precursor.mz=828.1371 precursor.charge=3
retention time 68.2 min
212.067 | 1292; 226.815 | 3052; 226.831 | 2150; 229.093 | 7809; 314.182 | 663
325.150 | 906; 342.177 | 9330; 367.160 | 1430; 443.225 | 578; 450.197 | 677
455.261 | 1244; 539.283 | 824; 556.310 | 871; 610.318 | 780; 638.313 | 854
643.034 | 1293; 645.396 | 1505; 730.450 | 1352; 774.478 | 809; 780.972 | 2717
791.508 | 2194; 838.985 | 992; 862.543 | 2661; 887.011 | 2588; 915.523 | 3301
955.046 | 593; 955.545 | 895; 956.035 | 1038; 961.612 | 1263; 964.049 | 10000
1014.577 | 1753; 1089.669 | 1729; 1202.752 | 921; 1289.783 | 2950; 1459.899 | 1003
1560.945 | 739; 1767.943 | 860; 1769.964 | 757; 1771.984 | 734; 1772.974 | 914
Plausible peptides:
1) NNLLTPGPDTGISLQVAPSK[TMTpro]R - 99%
Molecular formula: C102[13C]7H185N29[15N]2O34 | Monoisotopic mass: 2481.3876 Da | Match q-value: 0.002 | Protein: Putative flp pilus assembly protein CpaB (CpaB, Q6MRH1) | Location: 101-121 | Neutral mass: 2481.389 Da | Order not fixed by the main ion series: P8-D9, G11-I12, P18-R21
Interpreted peaks: b2-17 212.067, b2 229.093, a3 314.182, b3-17 325.150, b3 342.177, int. PGPD 367.160, b4 455.261, b5-17 539.283, b5 556.310, y9^2 645.396, y11^2 730.450, y4-17 774.478, y12^2 780.972, y4 791.508, y5 862.543, y14^2 887.011, y15^2 915.523, y16-18^2 955.046, y16-17^2 955.545, y6 961.612, y16^2 964.049, y17^2 1014.577, y7 1089.669, y8 1202.752, y9 1289.783, y11 1459.899, y12 1560.945

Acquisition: Enzyme used for proteolysis: trypsin. Data acquired on Orbitrap Fusion Lumos.